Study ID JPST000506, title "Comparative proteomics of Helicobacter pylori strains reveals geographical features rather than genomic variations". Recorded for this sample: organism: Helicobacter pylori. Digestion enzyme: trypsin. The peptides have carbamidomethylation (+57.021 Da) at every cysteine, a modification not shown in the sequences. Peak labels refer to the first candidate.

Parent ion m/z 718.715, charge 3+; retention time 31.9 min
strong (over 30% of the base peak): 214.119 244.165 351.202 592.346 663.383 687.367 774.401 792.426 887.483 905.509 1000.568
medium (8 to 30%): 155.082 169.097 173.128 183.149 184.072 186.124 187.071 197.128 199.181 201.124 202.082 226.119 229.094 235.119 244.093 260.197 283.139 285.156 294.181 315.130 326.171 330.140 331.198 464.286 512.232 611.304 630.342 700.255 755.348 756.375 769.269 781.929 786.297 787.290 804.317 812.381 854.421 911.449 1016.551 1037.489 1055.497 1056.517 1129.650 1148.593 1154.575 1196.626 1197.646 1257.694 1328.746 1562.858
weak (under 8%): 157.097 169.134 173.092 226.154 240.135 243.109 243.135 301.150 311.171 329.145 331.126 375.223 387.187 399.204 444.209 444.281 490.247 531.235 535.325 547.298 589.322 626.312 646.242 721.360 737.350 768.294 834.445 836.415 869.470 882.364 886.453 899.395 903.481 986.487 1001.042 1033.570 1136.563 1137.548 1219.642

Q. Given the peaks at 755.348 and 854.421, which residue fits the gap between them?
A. A difference of 99.073 is observed; it matches valine (V), residue mass 99.068.

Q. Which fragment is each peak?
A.
244.165 y2 +PK
331.198 y3 +S
444.281 y4 +L
630.342 y6 +GE
687.367 y7 +G
774.401 y8 +S
887.483 y9 +L
1000.568 y10 +L
173.092 b2 +AT
626.312 b7
755.348 b8 +E
854.421 b9 +V
1055.497 b11 +SN
1154.575 b12 +V
226.154 y2-H2O
157.097 y3-H2O(2+)
869.470 y9-H2O
155.082 b2-H2O
226.119 b3-H2O
737.350 b8-H2O
836.415 b9-H2O
1037.489 b11-H2O
1136.563 b12-H2O
1137.548 b12-NH3
184.072 SGG-H2O internal
202.082 SGG internal
244.093 GGE internal
283.139 VSN-H2O internal
301.150 VSN internal
326.171 PID internal
331.126 SGGE internal
387.187 GELS internal
512.232 PIDGE internal
611.304 PIDGEV internal

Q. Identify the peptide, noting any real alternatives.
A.
1. ATAPIDGEVSNVLLSGGELSPK [99%]